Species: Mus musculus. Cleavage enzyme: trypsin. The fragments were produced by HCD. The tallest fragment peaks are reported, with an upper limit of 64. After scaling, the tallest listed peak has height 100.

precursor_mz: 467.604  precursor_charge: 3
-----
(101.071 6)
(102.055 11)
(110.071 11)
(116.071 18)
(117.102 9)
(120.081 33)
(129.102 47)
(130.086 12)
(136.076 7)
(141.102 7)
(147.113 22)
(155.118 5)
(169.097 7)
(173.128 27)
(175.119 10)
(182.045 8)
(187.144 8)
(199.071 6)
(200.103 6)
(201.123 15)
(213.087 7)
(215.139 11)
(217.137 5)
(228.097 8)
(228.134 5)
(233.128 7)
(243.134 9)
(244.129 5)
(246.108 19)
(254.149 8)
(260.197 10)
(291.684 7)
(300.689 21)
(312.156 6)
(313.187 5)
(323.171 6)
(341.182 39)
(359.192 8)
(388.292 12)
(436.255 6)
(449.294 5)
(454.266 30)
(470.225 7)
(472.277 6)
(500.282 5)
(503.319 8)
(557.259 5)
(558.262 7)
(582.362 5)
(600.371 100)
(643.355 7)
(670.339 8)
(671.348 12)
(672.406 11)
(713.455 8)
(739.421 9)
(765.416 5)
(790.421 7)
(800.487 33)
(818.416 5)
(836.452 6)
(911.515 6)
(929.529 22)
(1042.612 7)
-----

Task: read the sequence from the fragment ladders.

The precursor at m/z 467.604, charge 3+, has a neutral mass of 1399.790 Da.

y-ion series, C-terminus onward, starting at 19.018 (water plus a proton):
y1 147.113: +128.095 = K
y2 260.197: +113.084 = L/I
y3 388.292: +128.095 = K
y4 503.319: +115.027 = D
y5 600.371: +97.052 = P
y6 713.455: +113.084 = L/I
y7 800.487: +87.032 = S
y8 929.529: +129.042 = E
y9 1042.612: +113.083 = L/I
The last y ion falls 358.19 short of MH+, which corresponds to a gap, left open

b ladder as read from the N-terminus, with a proton (1.007) as the base:
b2 201.123: +200.116 = a gap, perhaps L/I + S, or T + V
b4 359.192: +158.069 = a gap, perhaps A + S, or G + T
b5 472.277: +113.085 = L/I

The steps fix <gap 200.116><gap 158.069>LESLPDKLK, where a mass stands for residues that they leave open. L is written for L/I.

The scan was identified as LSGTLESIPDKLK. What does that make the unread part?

200.116 Da is LS, whose residues add up to 200.116.
158.069 Da is GT, whose residues add up to 158.069.
The peptide's calculated mass is 1399.792 Da.

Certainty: secure
Fragment ions: 102.06 [immonium E]; 129.10 [y1-H2O]; 130.09 [y1-NH3]; 147.11 [y1]; 173.13 [a2]; 187.14 [int. TL-CO]; 201.12 [b2]; 213.09 [int. PD]; 215.14 [int. TL]; 228.10 [int. SGT-H2O]; 243.13 [int. LE]; 244.13 [int. DK]; 246.11 [int. SGT]; 260.20 [y2]; 291.68 [y5-H2O++]; 300.69 [y5++]; 341.18 [b4-H2O]; 359.19 [b4]; 388.29 [y3]; 454.27 [b5-H2O]; 472.28 [b5]; 503.32 [y4]; 582.36 [y5-H2O]; 600.37 [y5]; 670.34 [b7-H2O]; 713.46 [y6]; 800.49 [y7]; 911.52 [y8-H2O]; 929.53 [y8]; 1042.61 [y9]